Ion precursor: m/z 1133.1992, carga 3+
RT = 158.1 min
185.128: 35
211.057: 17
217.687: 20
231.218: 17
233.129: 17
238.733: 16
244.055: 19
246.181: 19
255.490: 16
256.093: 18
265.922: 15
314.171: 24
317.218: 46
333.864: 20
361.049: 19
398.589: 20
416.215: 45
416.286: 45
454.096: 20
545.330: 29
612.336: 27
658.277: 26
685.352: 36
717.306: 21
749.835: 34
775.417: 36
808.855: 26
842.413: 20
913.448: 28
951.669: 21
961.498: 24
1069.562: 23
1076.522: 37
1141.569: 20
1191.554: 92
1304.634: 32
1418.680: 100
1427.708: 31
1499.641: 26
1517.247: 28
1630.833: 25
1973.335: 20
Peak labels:
| m/z | ion |
|---|---|
| 246.181 | y2 |
| 317.218 | y3 |
| 416.286 | y4 |
| 545.330 | y5 |
| 775.417 | y7 |
| 961.498 | y8 |
| 1076.522 | y9 |
| 1191.554 | y10 |
| 1304.634 | y11 |
| 1418.680 | y12 |
| 1630.833 | y14 |
Ranked matches:
#1 (ac)-AIEVNGM(ox)SVETDENGYLVNLDDWTEEVAVK | 90%
Formula: C146H225N35O56S | Calculated mass: 3396.5555 Da | Matched intensity: 40% | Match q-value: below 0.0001 | From protein: Sulfite reductase, dissimilatory-type, gamma subunit (dsrC-1, Q8K5F4) | Position in protein: 2-31 | Protein's organism: Chlorobaculum tepidum | Observed mass: 3396.576 Da | Order taken from the database: A1-Y16, L17-V18, T24-E25, V29-K30

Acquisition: Sample source (organism): Chlorobaculum tepidum TLS. Enzyme: trypsin. Fragmentation method: HCD.